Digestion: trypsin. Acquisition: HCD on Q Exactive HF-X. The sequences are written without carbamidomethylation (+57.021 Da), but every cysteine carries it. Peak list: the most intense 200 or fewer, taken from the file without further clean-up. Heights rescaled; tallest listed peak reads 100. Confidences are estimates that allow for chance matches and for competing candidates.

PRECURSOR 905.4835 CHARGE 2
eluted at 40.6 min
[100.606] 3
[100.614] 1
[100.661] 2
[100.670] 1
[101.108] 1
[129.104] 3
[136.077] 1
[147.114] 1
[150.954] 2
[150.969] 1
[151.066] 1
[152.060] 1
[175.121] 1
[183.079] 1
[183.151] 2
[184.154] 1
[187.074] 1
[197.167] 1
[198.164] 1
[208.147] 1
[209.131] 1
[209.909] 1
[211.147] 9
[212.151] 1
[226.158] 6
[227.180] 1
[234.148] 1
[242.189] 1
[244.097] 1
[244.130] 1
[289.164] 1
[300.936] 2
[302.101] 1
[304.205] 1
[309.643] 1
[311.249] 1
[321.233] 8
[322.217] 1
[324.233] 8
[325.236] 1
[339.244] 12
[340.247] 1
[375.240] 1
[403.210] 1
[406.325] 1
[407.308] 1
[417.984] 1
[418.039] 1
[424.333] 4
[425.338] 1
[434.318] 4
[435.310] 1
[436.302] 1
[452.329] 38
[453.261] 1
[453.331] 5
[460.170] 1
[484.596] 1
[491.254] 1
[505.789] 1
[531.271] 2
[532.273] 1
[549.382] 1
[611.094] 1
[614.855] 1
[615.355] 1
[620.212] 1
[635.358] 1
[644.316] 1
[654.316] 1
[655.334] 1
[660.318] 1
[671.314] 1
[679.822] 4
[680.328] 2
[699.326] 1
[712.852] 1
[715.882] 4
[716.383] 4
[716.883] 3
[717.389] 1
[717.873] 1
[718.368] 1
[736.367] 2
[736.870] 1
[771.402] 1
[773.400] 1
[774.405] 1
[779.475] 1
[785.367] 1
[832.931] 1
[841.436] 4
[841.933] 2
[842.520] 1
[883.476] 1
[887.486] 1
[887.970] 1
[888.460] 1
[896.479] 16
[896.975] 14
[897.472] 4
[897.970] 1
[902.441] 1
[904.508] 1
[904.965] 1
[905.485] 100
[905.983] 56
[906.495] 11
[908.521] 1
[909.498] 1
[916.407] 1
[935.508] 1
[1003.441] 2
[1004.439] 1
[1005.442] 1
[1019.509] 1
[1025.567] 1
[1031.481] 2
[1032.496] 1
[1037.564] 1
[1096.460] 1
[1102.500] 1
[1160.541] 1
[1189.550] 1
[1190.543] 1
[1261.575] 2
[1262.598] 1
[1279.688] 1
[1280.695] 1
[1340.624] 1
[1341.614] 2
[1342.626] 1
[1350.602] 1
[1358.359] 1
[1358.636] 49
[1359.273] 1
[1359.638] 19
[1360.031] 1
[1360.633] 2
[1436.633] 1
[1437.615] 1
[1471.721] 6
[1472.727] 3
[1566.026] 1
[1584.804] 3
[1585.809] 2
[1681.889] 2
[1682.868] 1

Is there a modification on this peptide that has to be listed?
No modification to report.

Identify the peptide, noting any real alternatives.
KPIIPTEEELEQNNR
Match confidence: 99%

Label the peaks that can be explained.
y1: 175.121
y2: 289.164
y3: 403.210
y4: 531.271
y5: 660.318
y6: 773.400
y7: 902.441
y8: 1031.481
y9: 1160.541
y10: 1261.575
y11: 1358.636
y11²⁺: 679.822
y12: 1471.721
y12²⁺: 736.367
y13: 1584.804
y14²⁺: 841.436
b2: 226.158
b3: 339.244
b4: 452.329
b5: 549.382
b7: 779.475
b8: 908.521
b9: 1037.564
b11: 1279.688
y11-H2O: 1340.624
y11-NH3: 1341.614
y11-NH3²⁺: 671.314
b2-H2O: 208.147
b2-NH3: 209.131
b3-H2O: 321.233
b3-NH3: 322.217
b4-H2O: 434.318
a2: 198.164
a3: 311.249
a4: 424.333
precursor-H2O²⁺: 896.479
precursor²⁺: 905.485
int(PI-CO): 183.151
int(PI): 211.147
int(II): 227.180
int(PII): 324.233
int(PTEEEL): 699.326
imm K: 101.108
int(PI-CO) isotope: 184.154
int(PI) isotope: 212.151
int(PII) isotope: 325.236
b3 isotope: 340.247
a4 isotope: 425.338
b4 isotope: 453.331
y4 isotope: 532.273
y11²⁺ isotope: 680.328
y12²⁺ isotope: 736.870
y6 isotope: 774.405
y14²⁺ isotope: 841.933
precursor-H2O²⁺ isotope: 896.975
precursor-H2O²⁺ 2nd isotope: 897.472
precursor-H2O²⁺ 3rd isotope: 897.970
precursor²⁺ isotope: 905.983
b11 isotope: 1280.695
y11-NH3 isotope: 1342.626
y11 isotope: 1359.638
y11 2nd isotope: 1360.633
y12 isotope: 1472.727
y13 isotope: 1585.809

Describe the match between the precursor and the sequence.
Referenced to the computed m/z of 905.4707, the error is +14.1 ppm.